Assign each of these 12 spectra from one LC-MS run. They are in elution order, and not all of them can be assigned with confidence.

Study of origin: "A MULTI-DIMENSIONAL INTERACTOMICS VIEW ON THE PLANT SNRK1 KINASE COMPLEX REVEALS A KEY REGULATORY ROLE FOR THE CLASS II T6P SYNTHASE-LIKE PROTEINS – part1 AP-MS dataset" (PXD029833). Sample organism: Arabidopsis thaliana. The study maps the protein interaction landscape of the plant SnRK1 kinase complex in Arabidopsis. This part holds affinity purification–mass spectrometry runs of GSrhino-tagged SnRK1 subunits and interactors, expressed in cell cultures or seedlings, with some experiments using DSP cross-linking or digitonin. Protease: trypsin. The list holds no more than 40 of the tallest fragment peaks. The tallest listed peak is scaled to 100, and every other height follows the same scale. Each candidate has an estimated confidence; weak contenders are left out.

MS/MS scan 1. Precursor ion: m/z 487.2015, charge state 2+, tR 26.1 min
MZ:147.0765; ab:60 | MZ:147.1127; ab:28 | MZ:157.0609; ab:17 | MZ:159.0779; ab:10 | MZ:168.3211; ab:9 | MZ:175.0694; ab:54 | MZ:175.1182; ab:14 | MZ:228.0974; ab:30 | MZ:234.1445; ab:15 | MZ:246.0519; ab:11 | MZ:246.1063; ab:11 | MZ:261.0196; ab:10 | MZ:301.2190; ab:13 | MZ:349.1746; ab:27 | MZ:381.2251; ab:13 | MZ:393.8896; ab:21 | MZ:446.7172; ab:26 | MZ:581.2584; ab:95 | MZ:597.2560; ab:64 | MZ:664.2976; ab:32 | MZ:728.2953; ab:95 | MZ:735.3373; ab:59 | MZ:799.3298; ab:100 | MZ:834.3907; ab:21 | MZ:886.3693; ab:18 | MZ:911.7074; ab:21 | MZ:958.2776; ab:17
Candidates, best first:
1) SSAMTM[Oxidation]SDK, probability 65%
2) SSAM[Oxidation]TMSDK, probability 35%
Too few site-determining ions to place the modification firmly.
Fragment matches under the best match: y1 at 147.1127, y3 at 349.1746, y5 at 597.2560, y6 at 728.2953, y7 at 799.3298, y8 at 886.3693, b2 at 175.0694, b3 at 246.1063, y6-CH4SO at 664.2976, y7-CH4SO at 735.3373, b2-H2O at 157.0609, b3-H2O at 228.0974, a2 at 147.0765, int SA at 159.0779

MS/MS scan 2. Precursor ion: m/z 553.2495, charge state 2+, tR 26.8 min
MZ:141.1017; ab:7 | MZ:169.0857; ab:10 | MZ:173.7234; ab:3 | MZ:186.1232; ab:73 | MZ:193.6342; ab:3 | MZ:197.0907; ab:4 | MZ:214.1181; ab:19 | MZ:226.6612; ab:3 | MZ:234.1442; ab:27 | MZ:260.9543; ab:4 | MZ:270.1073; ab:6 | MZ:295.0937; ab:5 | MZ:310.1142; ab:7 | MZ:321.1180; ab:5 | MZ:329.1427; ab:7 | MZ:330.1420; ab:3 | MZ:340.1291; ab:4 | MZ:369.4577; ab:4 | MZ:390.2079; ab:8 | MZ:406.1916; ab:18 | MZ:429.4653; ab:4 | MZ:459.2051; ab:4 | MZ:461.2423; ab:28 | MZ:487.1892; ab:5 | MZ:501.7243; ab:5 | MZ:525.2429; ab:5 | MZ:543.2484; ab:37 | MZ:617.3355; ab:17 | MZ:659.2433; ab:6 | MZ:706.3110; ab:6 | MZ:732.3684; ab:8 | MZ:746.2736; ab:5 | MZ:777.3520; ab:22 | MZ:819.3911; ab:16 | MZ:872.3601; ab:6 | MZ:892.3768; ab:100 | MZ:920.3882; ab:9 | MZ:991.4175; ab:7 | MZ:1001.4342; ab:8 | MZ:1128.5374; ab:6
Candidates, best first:
1) NVDAYHGDSK, probability 99%
Calculated monoisotopic mass: 1104.4836 Da
Bond coverage: 6 of 9
Fragment matches: y2 at 234.1442, y4 at 406.1916, y5 at 543.2484, y6 at 706.3110, y7 at 777.3520, y8 at 892.3768, b2 at 214.1181, b3 at 329.1427, b8 at 872.3601, y5-H2O at 525.2429, b2-NH3 at 197.0907, a2 at 186.1232, int HGD at 310.1142, int DAYH at 487.1892

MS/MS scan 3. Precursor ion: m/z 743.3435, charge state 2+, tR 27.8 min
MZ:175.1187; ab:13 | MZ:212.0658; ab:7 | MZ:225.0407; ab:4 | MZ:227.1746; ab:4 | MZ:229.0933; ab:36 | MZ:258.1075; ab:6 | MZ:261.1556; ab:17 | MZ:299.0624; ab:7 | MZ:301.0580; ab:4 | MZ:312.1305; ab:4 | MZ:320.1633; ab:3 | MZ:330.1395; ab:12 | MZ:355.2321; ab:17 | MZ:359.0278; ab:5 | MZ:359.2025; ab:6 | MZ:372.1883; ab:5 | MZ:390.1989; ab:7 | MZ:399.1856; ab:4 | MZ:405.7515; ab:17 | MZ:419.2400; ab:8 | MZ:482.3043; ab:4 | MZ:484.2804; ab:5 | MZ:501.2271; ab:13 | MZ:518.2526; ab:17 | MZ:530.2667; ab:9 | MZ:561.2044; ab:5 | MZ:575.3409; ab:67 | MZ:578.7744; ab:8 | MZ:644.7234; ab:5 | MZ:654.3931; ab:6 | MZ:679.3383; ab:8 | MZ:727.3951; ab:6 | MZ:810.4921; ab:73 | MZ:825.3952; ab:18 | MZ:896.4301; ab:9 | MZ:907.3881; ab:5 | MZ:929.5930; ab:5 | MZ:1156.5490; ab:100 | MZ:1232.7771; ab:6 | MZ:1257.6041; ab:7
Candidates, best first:
1) NNTPYAGTHGNPSR, probability 99%
Calculated monoisotopic mass: 1484.6757 Da
Bond coverage: 7 of 13
Fragment matches: y1 at 175.1187, y3 at 359.2025, y5 at 530.2667, y8 at 825.3952, y9 at 896.4301, y11 at 1156.5490, y11++ at 578.7744, y12 at 1257.6041, b2 at 229.0933, b3 at 330.1395, b2-NH3 at 212.0658, b3-H2O at 312.1305

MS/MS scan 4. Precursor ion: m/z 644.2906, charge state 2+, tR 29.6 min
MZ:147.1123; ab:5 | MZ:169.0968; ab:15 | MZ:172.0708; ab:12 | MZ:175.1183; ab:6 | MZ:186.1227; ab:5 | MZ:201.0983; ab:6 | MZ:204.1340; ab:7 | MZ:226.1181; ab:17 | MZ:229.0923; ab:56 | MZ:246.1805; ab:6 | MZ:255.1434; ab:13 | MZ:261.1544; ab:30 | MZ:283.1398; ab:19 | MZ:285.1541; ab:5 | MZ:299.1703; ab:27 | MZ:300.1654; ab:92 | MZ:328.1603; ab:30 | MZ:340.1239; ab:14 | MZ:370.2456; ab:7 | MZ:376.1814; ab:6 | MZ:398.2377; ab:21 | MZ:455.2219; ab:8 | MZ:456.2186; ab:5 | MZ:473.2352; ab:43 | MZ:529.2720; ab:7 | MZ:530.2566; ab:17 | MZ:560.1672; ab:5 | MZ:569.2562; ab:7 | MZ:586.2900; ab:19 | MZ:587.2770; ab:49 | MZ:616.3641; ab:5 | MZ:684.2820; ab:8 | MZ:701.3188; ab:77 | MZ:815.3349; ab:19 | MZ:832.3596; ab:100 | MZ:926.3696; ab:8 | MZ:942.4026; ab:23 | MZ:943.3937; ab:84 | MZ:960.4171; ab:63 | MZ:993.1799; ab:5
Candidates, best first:
1) GGGGVQMNGGPN[Deamidated]GGK, probability 98%
Calculated monoisotopic mass: 1286.5673 Da
Bond coverage: 12 of 14
Fragment matches: y1 at 147.1123, y2 at 204.1340, y3 at 261.1544, y4 at 376.1814, y5 at 473.2352, y6 at 530.2566, y7 at 587.2770, y8 at 701.3188, y9 at 832.3596, y10 at 960.4171, b3 at 172.0708, b4 at 229.0923, b5 at 328.1603, b6 at 456.2186, y2-H2O at 186.1227, y10-NH3 at 943.3937, a4 at 201.0983, a5 at 300.1654, int GVQ at 285.1541

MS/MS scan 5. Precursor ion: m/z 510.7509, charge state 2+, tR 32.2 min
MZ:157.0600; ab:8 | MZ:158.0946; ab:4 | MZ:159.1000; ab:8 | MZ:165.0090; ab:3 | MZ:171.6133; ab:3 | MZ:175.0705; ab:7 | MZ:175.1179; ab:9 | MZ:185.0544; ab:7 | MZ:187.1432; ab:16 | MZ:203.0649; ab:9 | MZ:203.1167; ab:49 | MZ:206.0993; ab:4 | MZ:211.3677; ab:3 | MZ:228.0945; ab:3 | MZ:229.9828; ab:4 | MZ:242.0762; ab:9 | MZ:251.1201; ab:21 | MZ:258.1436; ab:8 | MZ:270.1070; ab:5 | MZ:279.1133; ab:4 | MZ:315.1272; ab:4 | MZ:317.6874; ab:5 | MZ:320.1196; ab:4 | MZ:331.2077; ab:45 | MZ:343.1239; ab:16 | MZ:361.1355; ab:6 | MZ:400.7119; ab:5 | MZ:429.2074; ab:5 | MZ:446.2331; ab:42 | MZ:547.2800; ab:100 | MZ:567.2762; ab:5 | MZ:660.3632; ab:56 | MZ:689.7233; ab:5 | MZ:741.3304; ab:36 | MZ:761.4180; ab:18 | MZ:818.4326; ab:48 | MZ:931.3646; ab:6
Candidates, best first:
1) SDGTIGERSV, probability 90%
Calculated monoisotopic mass: 1019.4884 Da
Bond coverage: 4 of 9
Fragment matches: y5 at 547.2800, y6 at 660.3632, y7 at 761.4180, y8 at 818.4326, b2 at 203.0649, b4 at 361.1355, y8-H2O++ at 400.7119, b2-H2O at 185.0544, b3-H2O at 242.0762, b4-H2O at 343.1239, a2 at 175.0705

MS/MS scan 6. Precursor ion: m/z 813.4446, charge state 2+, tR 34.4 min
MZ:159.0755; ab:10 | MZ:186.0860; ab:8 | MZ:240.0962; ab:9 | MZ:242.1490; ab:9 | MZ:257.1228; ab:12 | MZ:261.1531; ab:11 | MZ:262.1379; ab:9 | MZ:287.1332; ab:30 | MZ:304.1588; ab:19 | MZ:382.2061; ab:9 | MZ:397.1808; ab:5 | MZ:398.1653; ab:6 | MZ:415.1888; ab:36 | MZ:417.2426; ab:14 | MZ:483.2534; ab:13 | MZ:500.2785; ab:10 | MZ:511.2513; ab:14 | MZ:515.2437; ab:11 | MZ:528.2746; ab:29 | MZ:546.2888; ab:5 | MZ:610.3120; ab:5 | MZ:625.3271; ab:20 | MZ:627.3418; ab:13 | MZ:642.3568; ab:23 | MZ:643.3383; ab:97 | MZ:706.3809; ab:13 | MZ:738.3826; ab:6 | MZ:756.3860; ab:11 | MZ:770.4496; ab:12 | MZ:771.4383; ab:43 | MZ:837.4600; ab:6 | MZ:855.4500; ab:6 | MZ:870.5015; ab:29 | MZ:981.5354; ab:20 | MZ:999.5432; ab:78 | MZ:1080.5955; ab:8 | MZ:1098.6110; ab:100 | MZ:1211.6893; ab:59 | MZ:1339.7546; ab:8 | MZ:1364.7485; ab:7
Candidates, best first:
1) TGQQLVEVKPQ[Deamidated]GVNK, probability 65%
2) TGQQLVEVKPQGVN[Deamidated]K, probability 35%
Too few site-determining ions to place the modification firmly.
Fragment matches under the best match: y2 at 261.1531, y4 at 417.2426, y5 at 546.2888, y6 at 643.3383, y7 at 771.4383, y8 at 870.5015, y9 at 999.5432, y9++ at 500.2785, y10 at 1098.6110, y11 at 1211.6893, y12 at 1339.7546, b2 at 159.0755, b3 at 287.1332, b4 at 415.1888, b5 at 528.2746, b6 at 627.3418, b7 at 756.3860, b8 at 855.4500, b10 at 1080.5955, y9-H2O at 981.5354, b4-H2O at 397.1808, b4-NH3 at 398.1653, b5-NH3 at 511.2513, b6-NH3 at 610.3120, b7-H2O at 738.3826, b12-NH3++ at 625.3271, int GQ at 186.0860, int QL at 242.1490, int QQ at 257.1228

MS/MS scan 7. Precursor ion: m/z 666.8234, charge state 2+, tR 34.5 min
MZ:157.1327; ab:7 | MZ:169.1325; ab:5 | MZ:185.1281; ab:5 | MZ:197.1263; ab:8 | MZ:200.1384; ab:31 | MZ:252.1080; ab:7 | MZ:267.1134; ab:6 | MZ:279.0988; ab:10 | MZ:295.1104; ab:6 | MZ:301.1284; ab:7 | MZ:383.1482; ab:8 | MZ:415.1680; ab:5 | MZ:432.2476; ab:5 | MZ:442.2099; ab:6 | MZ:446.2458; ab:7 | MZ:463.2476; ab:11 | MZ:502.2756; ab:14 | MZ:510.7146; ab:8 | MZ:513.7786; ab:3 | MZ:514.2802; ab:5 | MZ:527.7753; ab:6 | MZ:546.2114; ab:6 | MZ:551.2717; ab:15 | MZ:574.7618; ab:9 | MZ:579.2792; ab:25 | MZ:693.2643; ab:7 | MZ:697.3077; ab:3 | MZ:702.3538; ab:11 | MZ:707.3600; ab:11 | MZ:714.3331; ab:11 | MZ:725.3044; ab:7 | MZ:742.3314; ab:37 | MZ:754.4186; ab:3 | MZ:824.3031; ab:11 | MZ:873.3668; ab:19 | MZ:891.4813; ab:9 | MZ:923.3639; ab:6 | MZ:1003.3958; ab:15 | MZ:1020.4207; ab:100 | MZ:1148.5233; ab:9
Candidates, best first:
1) IAKPVMNHYME, probability 99%
Calculated monoisotopic mass: 1331.6366 Da
Bond coverage: 8 of 10
Fragment matches: y2 at 279.0988, y5 at 693.2643, y6 at 824.3031, y7 at 923.3639, y8 at 1020.4207, y8++ at 510.7146, y9 at 1148.5233, y9++ at 574.7618, b2 at 185.1281, b7 at 754.4186, b8 at 891.4813, b8++ at 446.2458, b9++ at 527.7753, y8-NH3 at 1003.3958, a2 at 157.1327, int PV-CO at 169.1325, int PV at 197.1263, int AK at 200.1384, int NH at 252.1080, int YM-CO at 267.1134, int YM at 295.1104, int HY at 301.1284, int MNH at 383.1482, int NHY at 415.1680, int PVMN at 442.2099, int MNHY at 546.2114, int PVMNHY at 742.3314

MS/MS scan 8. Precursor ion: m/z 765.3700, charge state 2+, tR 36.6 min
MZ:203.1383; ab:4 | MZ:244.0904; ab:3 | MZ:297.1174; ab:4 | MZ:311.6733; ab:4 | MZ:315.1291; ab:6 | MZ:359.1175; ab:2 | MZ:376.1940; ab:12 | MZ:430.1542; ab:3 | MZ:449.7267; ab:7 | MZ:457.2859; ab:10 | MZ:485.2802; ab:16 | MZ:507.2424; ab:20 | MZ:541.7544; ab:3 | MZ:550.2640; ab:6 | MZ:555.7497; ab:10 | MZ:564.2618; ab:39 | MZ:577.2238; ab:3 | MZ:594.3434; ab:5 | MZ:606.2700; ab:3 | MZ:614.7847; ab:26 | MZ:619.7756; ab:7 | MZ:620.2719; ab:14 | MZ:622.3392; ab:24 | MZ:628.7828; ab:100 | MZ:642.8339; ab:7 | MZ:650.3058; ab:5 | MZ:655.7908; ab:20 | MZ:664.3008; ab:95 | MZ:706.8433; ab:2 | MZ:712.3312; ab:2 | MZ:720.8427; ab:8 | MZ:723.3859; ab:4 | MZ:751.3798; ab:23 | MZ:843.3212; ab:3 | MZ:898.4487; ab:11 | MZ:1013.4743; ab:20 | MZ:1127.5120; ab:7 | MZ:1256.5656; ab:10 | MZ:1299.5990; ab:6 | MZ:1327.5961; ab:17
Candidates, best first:
1) RTNLHEFDNEALA, probability 99%
Calculated monoisotopic mass: 1528.7270 Da
Bond coverage: 9 of 12
Fragment matches: y2 at 203.1383, b4 at 485.2802, b5 at 622.3392, b6 at 751.3798, b6++ at 376.1940, b7 at 898.4487, b7++ at 449.7267, b8 at 1013.4743, b8++ at 507.2424, b9 at 1127.5120, b9++ at 564.2618, b10 at 1256.5656, b10++ at 628.7828, b11 at 1327.5961, b11++ at 664.3008, b12++ at 720.8427, b9-NH3++ at 555.7497, b10-H2O++ at 619.7756, b10-NH3++ at 620.2719, b11-NH3++ at 655.7908, b12-NH3++ at 712.3312, a4 at 457.2859, a5 at 594.3434, a6 at 723.3859, a11 at 1299.5990, int NE at 244.0904, int NEA-H2O at 297.1174, int NEA at 315.1291, int DNE at 359.1175, int DNEA at 430.1542

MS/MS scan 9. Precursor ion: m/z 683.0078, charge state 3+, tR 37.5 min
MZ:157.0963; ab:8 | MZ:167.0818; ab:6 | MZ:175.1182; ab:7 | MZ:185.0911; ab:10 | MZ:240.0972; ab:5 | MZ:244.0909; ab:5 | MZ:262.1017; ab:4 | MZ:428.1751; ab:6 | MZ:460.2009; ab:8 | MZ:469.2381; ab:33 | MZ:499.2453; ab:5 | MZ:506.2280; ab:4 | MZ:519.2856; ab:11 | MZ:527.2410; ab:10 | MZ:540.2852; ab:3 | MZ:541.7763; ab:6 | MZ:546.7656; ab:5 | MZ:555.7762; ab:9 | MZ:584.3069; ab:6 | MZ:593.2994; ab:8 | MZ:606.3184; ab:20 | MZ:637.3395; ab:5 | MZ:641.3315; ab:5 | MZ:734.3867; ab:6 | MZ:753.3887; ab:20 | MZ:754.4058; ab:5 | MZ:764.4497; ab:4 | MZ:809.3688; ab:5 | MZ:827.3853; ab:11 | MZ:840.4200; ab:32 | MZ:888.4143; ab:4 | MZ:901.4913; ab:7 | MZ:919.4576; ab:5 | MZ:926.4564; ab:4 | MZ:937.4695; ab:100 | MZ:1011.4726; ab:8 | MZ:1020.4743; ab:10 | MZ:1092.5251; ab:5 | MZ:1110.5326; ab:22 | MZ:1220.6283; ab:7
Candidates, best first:
1) PSENVGKDPSVPSFSGSSIR, probability 99%
Calculated monoisotopic mass: 2046.0018 Da
Bond coverage: 11 of 19
Fragment matches: y1 at 175.1182, y5 at 519.2856, y6 at 606.3184, y7 at 753.3887, y8 at 840.4200, y9 at 937.4695, y9++ at 469.2381, y12 at 1220.6283, b2 at 185.0911, b4 at 428.1751, b5 at 527.2410, b8 at 827.3853, b10 at 1011.4726, b11 at 1110.5326, b11++ at 555.7762, y9-H2O at 919.4576, b2-H2O at 167.0818, b8-H2O at 809.3688, b11-H2O at 1092.5251, b11-H2O++ at 546.7656, a2 at 157.0963, a5 at 499.2453, int EN at 244.0909

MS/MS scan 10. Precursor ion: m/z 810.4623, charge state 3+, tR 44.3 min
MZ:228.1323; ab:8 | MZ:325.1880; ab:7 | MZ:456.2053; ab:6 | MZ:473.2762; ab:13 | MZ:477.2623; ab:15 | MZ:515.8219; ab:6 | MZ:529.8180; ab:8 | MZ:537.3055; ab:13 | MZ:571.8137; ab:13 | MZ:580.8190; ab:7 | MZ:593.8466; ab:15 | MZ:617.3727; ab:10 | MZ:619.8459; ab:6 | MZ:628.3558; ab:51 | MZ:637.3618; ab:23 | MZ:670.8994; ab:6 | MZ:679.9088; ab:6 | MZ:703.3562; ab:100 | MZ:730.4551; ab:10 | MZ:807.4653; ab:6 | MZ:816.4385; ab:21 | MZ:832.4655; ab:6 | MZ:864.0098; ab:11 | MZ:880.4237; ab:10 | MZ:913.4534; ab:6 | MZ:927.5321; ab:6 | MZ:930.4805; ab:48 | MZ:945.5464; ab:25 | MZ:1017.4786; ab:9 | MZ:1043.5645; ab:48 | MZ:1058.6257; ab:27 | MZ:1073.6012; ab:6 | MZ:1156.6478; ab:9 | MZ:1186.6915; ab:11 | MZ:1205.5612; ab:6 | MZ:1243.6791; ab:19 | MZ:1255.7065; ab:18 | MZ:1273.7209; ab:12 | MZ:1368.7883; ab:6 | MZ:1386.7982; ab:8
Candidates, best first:
1) LPVGIHISQLQSILNLPETQTK, probability 99%
Calculated monoisotopic mass: 2428.3690 Da
Bond coverage: 11 of 21
Fragment matches: y4 at 477.2623, y6 at 703.3562, y7 at 816.4385, y8 at 930.4805, y9 at 1043.5645, y10 at 1156.6478, y11 at 1243.6791, b6 at 617.3727, b7 at 730.4551, b9 at 945.5464, b9++ at 473.2762, b10 at 1058.6257, b10++ at 529.8180, b11 at 1186.6915, b11++ at 593.8466, b12 at 1273.7209, b12++ at 637.3618, b13 at 1386.7982, b15++ at 807.4653, b16++ at 864.0098, y8-NH3 at 913.4534, b9-H2O at 927.5321, b12-H2O at 1255.7065, b12-H2O++ at 628.3558, b13-H2O at 1368.7883, int LN at 228.1323, int PETQ at 456.2053

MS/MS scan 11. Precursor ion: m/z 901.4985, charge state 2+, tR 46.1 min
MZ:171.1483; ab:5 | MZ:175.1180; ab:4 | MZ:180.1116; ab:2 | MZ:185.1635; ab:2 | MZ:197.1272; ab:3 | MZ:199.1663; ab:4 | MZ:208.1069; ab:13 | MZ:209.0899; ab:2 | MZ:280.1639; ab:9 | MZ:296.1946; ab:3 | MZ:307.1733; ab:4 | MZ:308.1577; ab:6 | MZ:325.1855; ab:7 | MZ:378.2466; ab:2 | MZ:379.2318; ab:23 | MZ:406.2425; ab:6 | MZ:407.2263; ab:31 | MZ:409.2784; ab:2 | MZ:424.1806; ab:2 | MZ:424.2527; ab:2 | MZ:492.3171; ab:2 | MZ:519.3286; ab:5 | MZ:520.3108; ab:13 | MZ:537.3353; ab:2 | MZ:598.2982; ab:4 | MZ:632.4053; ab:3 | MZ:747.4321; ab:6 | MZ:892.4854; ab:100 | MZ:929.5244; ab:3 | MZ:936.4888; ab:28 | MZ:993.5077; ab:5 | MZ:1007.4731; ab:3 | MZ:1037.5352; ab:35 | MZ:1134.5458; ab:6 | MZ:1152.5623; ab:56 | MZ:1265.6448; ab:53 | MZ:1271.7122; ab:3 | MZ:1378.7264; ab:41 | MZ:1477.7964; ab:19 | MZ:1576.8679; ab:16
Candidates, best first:
1) QPVVLIDTPLQFFER, probability 99%
Calculated monoisotopic mass: 1800.9774 Da
Bond coverage: 9 of 14
Fragment matches: y1 at 175.1180, y4 at 598.2982, y7 at 936.4888, y8 at 1037.5352, y9 at 1152.5623, y10 at 1265.6448, y11 at 1378.7264, y12 at 1477.7964, y13 at 1576.8679, b3 at 325.1855, b4 at 424.2527, b5 at 537.3353, y9-H2O at 1134.5458, b2-H2O at 208.1069, b2-NH3 at 209.0899, b3-H2O at 307.1733, b3-NH3 at 308.1577, b4-H2O at 406.2425, b4-NH3 at 407.2263, b5-H2O at 519.3286, b5-NH3 at 520.3108, b6-H2O at 632.4053, b7-H2O at 747.4321, parent-H2O++ at 892.4854, int PV at 197.1272, int PVV at 296.1946, int PVVL at 409.2784

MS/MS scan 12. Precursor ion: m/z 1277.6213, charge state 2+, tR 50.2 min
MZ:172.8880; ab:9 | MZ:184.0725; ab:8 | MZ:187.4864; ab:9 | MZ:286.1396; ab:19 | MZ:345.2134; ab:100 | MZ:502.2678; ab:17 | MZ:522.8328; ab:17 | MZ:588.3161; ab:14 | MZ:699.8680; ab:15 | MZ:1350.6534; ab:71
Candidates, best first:
1) MLDGLAATDTTISDQTDSTATVPTK at M+1, probability 60%
Fragment matches: y3 at 345.2134, y13 at 1350.6534, int LDG at 286.1396